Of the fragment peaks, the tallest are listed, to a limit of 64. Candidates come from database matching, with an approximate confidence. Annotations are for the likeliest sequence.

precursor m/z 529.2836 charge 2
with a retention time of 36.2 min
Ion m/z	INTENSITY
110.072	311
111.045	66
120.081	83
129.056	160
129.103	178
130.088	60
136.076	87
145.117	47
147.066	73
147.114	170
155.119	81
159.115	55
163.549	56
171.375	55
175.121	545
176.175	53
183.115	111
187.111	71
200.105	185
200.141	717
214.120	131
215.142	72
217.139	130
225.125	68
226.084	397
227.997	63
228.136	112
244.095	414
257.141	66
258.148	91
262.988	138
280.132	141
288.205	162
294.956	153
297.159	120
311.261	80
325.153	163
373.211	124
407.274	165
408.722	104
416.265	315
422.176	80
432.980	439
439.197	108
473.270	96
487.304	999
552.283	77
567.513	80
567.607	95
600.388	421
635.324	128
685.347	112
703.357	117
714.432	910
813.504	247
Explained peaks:
mz,ion
175.121,y(1)
288.205,y(2)
416.265,y(3)
487.304,y(4)
600.388,y(5)
714.432,y(6)
813.504,y(7)
244.095,b(2)
226.084,b(2)-H2O
325.153,b(3)-H2O
439.197,b(4)-H2O
552.283,b(5)-H2O
200.105,int(AQ)
200.141,int(NL-CO)
214.120,int(NV)
228.136,int(NL)
Peptide candidates:
1) ENVNLAQIR picked at isotope +1 - strong
Elemental formula: C44H77N15O15
Intensity explained: 57%
Cleavages seen: 7 of 8
From protein: Coatomer subunit delta (ARCN1, P48444)
Species: Homo sapiens
Measured neutral mass: 1056.553 Da (M+1 peak)
Stretches of unproven order: E1-N2

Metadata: The origin of the sample is Homo sapiens. Proteolysis was carried out with trypsin. Precursors were fragmented using HCD.